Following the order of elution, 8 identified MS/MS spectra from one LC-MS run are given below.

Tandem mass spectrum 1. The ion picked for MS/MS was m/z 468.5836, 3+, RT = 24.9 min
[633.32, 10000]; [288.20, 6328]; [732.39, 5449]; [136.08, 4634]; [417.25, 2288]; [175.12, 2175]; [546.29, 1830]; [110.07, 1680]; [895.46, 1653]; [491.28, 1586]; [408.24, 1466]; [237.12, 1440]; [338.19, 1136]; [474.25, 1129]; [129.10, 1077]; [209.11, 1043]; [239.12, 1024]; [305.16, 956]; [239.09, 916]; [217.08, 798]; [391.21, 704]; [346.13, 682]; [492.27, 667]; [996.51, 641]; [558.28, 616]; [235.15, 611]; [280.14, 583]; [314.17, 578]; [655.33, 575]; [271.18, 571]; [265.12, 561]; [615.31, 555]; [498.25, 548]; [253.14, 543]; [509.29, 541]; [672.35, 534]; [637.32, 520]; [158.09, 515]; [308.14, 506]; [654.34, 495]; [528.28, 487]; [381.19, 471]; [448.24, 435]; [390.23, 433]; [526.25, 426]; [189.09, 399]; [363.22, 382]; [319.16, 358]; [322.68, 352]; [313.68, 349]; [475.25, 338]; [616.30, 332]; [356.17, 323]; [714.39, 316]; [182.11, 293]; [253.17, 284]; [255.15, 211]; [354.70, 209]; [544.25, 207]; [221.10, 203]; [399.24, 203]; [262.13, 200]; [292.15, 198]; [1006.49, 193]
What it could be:
1) KAAHTYVSEELR	0.99
Mods: none
From protein: 1-aminocyclopropane-1-carboxylate synthase-like protein 1 (ACCS, Q96QU6)
Stretches of unproven order: K1-A3
Marked peaks: {"imm H": 110.07, "imm Y": 136.08, "y1-NH3": 158.09, "y1": 175.12, "int. SE-CO": 189.09, "int. AH": 209.11, "int. SE": 217.08, "int. HT-H2O": 221.10, "int. TY-CO": 237.12, "int. HT": 239.12, "b3-H2O": 253.17, "b5(2+)": 255.15, "int. TY": 265.12, "b3": 271.18, "int. AAH": 280.14, "y2": 288.20, "int. SEE": 346.13, "int. AAHT": 381.19, "b4-H2O": 390.23, "b4-NH3": 391.21, "y3-H2O": 399.24, "b4": 408.24, "y3": 417.25, "y7(2+)": 448.24, "b5-H2O": 491.28, "b5-NH3": 492.27, "b5": 509.29, "y4-H2O": 528.28, "y4": 546.29, "y9-H2O(2+)": 558.28, "b11(2+)": 615.31, "y5-NH3": 616.30, "y5": 633.32, "b6-H2O": 654.34, "b6-NH3": 655.33, "b6": 672.35, "y6-H2O": 714.39, "y6": 732.39, "y7": 895.46, "y8": 996.51}

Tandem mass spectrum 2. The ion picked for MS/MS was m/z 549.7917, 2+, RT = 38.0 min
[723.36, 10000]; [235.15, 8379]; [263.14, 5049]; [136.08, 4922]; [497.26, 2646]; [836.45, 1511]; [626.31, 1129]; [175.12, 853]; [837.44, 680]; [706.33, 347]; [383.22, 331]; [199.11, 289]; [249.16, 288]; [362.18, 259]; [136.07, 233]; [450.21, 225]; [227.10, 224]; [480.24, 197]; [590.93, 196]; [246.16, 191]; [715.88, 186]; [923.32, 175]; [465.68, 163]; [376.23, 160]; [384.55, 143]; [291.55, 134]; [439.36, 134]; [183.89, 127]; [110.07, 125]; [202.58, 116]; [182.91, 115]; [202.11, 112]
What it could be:
1) VYLPENHAR	0.99
Mods: none
From protein: 1-aminocyclopropane-1-carboxylate synthase-like protein 1 (ACCS, Q96QU6)
Stretches of unproven order: V1-Y2
Marked peaks: {"imm H": 110.07, "imm Y": 136.08, "y1": 175.12, "int. PE-CO": 199.11, "int. PE": 227.10, "a2": 235.15, "y2": 246.16, "b2": 263.14, "y6(2+)": 362.18, "b3": 376.23, "y3": 383.22, "y4-NH3": 480.24, "y4": 497.26, "y5": 626.31, "y6-NH3": 706.33, "y6": 723.36, "y7": 836.45}

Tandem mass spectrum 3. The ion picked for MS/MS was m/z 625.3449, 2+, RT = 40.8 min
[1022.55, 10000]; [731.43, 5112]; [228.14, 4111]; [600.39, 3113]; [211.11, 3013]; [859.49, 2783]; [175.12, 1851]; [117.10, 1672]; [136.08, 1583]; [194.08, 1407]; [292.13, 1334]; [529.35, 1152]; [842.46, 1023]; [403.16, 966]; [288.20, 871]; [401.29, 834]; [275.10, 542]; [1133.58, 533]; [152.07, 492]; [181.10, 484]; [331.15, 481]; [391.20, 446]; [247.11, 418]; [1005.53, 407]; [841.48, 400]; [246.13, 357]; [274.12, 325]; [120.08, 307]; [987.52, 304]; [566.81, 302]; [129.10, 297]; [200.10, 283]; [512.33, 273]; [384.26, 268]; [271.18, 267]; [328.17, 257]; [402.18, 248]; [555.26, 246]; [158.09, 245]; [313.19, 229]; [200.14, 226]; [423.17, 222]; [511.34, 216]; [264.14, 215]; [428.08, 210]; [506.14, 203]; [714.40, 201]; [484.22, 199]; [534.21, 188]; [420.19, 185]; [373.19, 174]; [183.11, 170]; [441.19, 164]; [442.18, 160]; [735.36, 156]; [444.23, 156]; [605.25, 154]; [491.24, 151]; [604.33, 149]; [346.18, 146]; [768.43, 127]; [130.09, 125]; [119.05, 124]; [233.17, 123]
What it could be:
1) VQYQMAQLLR	0.99
Mods: none
From protein: 1-aminocyclopropane-1-carboxylate synthase-like protein 1 (ACCS, Q96QU6)
Stretches of unproven order: V1-Q2
Marked peaks: {"imm Y": 136.08, "y1-NH3": 158.09, "y1": 175.12, "int. AQ": 200.10, "a2": 200.14, "b2-NH3": 211.11, "b2": 228.14, "int. QY-CO": 264.14, "y2-NH3": 271.18, "y2": 288.20, "int. QY": 292.13, "int. AQL": 313.19, "int. QMA": 331.15, "b3-H2O": 373.19, "y3-NH3": 384.26, "b3": 391.20, "y3": 401.29, "int. QYQ": 420.19, "int. YQM": 423.17, "int. MAQL": 444.23, "y4-H2O": 511.34, "y4-NH3": 512.33, "y4": 529.35, "y5": 600.39, "y6-NH3": 714.40, "y6": 731.43, "y7-NH3": 842.46, "y7": 859.49, "y8-NH3": 1005.53, "y8": 1022.55, "y9-NH3": 1133.58}

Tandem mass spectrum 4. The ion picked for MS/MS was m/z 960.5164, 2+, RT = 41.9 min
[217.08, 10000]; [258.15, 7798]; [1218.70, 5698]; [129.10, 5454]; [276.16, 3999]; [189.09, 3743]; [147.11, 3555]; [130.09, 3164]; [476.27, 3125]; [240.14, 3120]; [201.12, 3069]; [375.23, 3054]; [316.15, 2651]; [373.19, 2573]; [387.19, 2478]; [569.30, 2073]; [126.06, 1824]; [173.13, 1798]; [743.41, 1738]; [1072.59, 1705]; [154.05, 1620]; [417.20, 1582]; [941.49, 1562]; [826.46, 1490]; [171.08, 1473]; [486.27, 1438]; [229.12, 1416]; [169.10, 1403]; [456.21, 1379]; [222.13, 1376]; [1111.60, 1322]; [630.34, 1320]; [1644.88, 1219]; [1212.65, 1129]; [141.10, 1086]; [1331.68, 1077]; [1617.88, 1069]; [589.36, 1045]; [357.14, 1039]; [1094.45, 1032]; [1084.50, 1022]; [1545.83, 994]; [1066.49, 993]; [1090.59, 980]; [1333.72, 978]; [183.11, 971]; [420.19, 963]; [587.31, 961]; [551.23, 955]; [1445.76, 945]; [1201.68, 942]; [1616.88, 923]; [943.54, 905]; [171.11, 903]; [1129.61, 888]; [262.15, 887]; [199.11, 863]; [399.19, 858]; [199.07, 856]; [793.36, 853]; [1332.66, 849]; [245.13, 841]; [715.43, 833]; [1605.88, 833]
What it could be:
1) SEVTGLDTRPFQLTVEK	0.99
Mods: none
From protein: 1-aminocyclopropane-1-carboxylate synthase-like protein 1 (ACCS, Q96QU6)
Stretches of unproven order: S1-E2, G5-L6, T8-Q12
Marked peaks: {"y1-H2O": 129.10, "y1-NH3": 130.09, "y1": 147.11, "int. GL": 171.11, "int. VT-CO": 173.13, "int. VT-H2O": 183.11, "a2": 189.09, "b2-H2O": 199.07, "int. VT": 201.12, "b2": 217.08, "int. EV": 229.12, "int. PF": 245.13, "y2-H2O": 258.15, "y2": 276.16, "b3": 316.15, "int. DTR": 373.19, "y3": 375.23, "int. EVTG": 387.19, "b4-H2O": 399.19, "b4": 417.20, "b5-H2O": 456.21, "y4": 476.27, "int. LDTR": 486.27, "b6-H2O": 569.30, "b6": 587.31, "y5": 589.36, "y13-H2O(2+)": 743.41, "y8-H2O": 943.54, "y10": 1218.70, "y11": 1333.72, "a15": 1616.88, "a15 13C": 1617.88, "b15": 1644.88}

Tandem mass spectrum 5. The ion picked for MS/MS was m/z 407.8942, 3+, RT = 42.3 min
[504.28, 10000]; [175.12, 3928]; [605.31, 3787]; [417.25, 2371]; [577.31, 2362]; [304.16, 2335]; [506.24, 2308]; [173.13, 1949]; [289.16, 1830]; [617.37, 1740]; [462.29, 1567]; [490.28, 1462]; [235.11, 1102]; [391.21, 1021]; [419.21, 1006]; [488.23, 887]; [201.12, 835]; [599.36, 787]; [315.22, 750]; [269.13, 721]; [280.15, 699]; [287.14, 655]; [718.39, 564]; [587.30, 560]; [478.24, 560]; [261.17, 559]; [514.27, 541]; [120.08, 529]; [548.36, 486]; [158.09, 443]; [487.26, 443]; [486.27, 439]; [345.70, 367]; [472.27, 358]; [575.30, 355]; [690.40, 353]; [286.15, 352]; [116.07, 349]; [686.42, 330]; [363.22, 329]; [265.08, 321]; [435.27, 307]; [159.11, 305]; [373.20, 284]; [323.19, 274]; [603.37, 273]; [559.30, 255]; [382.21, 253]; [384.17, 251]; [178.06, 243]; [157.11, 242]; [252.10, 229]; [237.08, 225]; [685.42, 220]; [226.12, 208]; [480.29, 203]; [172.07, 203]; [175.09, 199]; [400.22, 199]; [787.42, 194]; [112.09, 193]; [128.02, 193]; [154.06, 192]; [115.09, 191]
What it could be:
1) (ac)-GYRSVLSLER	0.99
Mods: acetylation on the N-terminus
From protein: 1-aminocyclopropane-1-carboxylate synthase-like protein 1 (ACCS, Q96QU6)
Stretches of unproven order: G1-Y2
Marked peaks: {"imm R-NH3": 112.09, "y1-H2O": 157.11, "y1-NH3": 158.09, "int. LS-CO": 173.13, "y1": 175.12, "int. LS": 201.12, "a2": 235.11, "y2-H2O": 286.15, "y2-NH3": 287.14, "y2": 304.16, "a3": 391.21, "y3-NH3": 400.22, "y3": 417.25, "b3": 419.21, "a4": 478.24, "y8(2+)": 480.29, "y4-H2O": 486.27, "y4-NH3": 487.26, "b4-H2O": 488.23, "y4": 504.28, "b4": 506.24, "a5": 577.31, "b5-H2O": 587.30, "y5-H2O": 599.36, "b5": 605.31, "y5": 617.37, "a6": 690.40, "b6": 718.39, "b7-H2O": 787.42}

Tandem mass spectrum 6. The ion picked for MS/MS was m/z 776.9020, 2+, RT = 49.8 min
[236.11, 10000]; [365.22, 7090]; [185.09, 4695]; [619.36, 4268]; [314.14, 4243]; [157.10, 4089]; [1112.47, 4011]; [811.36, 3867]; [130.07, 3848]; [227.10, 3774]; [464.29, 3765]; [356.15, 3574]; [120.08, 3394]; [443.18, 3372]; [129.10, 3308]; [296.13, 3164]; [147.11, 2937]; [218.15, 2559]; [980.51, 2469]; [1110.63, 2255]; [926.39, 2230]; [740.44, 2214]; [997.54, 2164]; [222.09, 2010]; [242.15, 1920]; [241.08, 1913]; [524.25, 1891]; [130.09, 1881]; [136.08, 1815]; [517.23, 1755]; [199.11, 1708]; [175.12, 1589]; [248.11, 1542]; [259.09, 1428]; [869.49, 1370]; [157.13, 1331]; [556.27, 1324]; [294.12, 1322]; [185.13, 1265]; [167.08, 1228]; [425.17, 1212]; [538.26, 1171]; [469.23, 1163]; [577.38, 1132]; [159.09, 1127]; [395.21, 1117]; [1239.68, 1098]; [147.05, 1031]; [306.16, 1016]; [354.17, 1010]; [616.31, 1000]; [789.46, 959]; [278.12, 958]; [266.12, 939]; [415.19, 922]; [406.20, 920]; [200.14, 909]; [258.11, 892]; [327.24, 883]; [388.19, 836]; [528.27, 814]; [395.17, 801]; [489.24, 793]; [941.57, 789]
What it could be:
1) SPEELQEYLVFAK	0.99
Mods: none
From protein: 1-aminocyclopropane-1-carboxylate synthase-like protein 1 (ACCS, Q96QU6)
Stretches of unproven order: S1-P2
Marked peaks: {"imm F": 120.08, "y1-H2O": 129.10, "y1-NH3": 130.09, "imm Y": 136.08, "y1": 147.11, "a2": 157.10, "b2-H2O": 167.08, "b2": 185.09, "int. PE-CO": 199.11, "y2-H2O": 200.14, "y2": 218.15, "int. PE": 227.10, "int. EE-H2O": 241.08, "int. LQ": 242.15, "int. QE": 258.11, "int. EE": 259.09, "b3-H2O": 296.13, "b3": 314.14, "int. PEE": 356.15, "y3": 365.22, "int. EYL-H2O": 388.19, "int. EYL": 406.20, "a4": 415.19, "b4-H2O": 425.17, "b4": 443.18, "y4": 464.29, "int. PEEL": 469.23, "a5": 528.27, "b5-H2O": 538.26, "b5": 556.27, "y5": 577.38, "y6": 740.44, "y7": 869.49, "y8-NH3": 980.51, "y8": 997.54, "y9": 1110.63, "y10": 1239.68}

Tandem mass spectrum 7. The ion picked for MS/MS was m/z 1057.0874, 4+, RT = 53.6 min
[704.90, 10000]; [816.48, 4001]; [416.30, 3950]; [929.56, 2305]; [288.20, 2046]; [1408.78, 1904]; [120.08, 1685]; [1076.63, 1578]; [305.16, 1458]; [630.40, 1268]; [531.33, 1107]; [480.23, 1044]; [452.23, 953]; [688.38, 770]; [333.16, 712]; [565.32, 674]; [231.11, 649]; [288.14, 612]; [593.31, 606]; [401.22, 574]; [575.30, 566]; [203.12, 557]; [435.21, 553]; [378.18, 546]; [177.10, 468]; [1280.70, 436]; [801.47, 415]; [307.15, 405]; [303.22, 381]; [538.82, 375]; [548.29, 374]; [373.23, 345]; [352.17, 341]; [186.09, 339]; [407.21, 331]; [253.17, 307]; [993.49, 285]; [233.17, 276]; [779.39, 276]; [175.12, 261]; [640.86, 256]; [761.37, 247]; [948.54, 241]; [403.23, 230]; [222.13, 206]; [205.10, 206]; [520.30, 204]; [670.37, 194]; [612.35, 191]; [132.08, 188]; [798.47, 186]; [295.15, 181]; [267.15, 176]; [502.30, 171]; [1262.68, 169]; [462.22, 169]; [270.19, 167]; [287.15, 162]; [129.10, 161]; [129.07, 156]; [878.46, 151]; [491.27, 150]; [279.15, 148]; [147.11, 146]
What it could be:
1) HARLKAAHTYVSEELRALGIPFLSRGAGFFIWVDLRK	0.90
Mods: none
From protein: 1-aminocyclopropane-1-carboxylate synthase-like protein 1 (ACCS, Q96QU6)
Stretches of unproven order: H1-R25, G26-A27
Marked peaks: {"imm F": 120.08, "int. GA": 129.07, "y1-H2O": 129.10, "y1": 147.11, "int. GF-CO": 177.10, "int. GAG": 186.09, "int. GF": 205.10, "int. FF-CO": 267.15, "int. RL": 270.19, "int. FF": 295.15, "y2": 303.22, "int. GAGF": 333.16, "int. GFF": 352.17, "y3": 416.30, "y4": 531.33, "y8(2+)": 538.82, "y9(2+)": 612.35, "y5": 630.40, "y10(2+)": 640.86, "y12(2+)": 704.90, "y6-H2O": 798.47, "y6": 816.48, "y7": 929.56, "y8": 1076.63, "y12": 1408.78}

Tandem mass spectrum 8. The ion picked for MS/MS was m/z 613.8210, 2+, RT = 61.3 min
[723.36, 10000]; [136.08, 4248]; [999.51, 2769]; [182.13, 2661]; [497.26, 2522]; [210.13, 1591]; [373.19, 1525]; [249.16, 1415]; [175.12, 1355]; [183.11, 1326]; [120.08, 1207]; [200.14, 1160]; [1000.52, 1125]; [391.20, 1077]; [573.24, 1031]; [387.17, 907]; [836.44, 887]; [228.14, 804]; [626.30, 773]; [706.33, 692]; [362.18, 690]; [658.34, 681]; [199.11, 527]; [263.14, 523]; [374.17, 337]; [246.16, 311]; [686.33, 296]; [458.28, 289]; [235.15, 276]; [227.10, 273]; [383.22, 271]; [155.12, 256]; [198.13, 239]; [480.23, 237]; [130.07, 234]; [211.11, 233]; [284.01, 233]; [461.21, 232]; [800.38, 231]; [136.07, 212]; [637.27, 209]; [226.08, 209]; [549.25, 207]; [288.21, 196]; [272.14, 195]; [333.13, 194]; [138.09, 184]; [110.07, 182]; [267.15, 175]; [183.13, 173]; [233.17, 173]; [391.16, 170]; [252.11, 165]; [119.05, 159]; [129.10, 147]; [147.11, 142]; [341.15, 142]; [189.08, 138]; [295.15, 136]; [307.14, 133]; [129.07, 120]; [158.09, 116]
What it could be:
1) QVYLPENHAR	0.99
Mods: none
From protein: 1-aminocyclopropane-1-carboxylate synthase-like protein 1 (ACCS, Q96QU6)
Stretches of unproven order: Q1-V2
Marked peaks: {"imm H": 110.07, "imm Y": 136.08, "y1-NH3": 158.09, "y1": 175.12, "int. PE-CO": 199.11, "a2": 200.14, "b2-H2O": 210.13, "b2-NH3": 211.11, "int. PE": 227.10, "b2": 228.14, "int. VY-CO": 235.15, "y2": 246.16, "int. NH": 252.11, "int. VY": 263.14, "int. PEN": 341.15, "y6(2+)": 362.18, "b3-H2O": 373.19, "b3-NH3": 374.17, "y3": 383.22, "b3": 391.20, "y4-NH3": 480.23, "y4": 497.26, "y5": 626.30, "y6-NH3": 706.33, "y6": 723.36, "y7": 836.44, "y8": 999.51}

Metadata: Material from Homo sapiens was analysed. Fragmentation = HCD.